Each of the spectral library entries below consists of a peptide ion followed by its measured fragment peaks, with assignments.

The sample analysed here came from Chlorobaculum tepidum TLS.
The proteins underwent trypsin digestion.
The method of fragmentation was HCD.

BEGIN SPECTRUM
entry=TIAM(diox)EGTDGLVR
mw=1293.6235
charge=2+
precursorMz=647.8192
peak_mz Relative Annotation
187.144 100 a2
1080.498 86 y10
680.303 63
245.128 40
444.293 37 y4
779.372 34
616.305 32
217.134 30
609.266 29
846.431 26 y8
717.390 25 y7
215.139 25 b2
715.374 23
344.197 22
1009.462 21 y9
272.124 19
512.251 18
235.075 17
926.440 16
516.245 15
545.269 15
559.320 13 y5
1023.492 12
862.439 11
959.494 11
978.486 10
360.155 9
538.274 8
1075.537 8
438.202 8
733.384 7
207.080 7
615.315 7
351.170 7
185.092 7
199.181 6
1094.543 6
507.252 6
804.423 6
204.135 6
END SPECTRUM
Certainty: 0.90

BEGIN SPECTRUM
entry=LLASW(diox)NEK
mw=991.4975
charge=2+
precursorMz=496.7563
peak_mz Relative Annotation
766.337 100 y6
199.180 72 a2
695.299 24 y5
227.175 17 b2
879.421 16 y7
244.165 12
717.389 12
444.293 11
479.225 10
620.231 9
215.114 9
856.415 8
591.241 8 y4-NH3
428.713 8
187.144 7
390.198 7 y3
559.322 7
201.087 7
766.416 6
272.172 6
215.139 6
478.237 6
237.124 6
608.265 6 y4
265.118 6
748.325 5 y6-H2O
249.090 5
244.093 5 NE internal
201.123 5
489.239 4
491.187 4 ASW(diox)N internal
185.164 4
701.349 4
573.338 4
185.128 4 LA internal
216.134 4
257.161 4
470.224 4
610.347 4
928.460 4
END SPECTRUM
Certainty: 0.90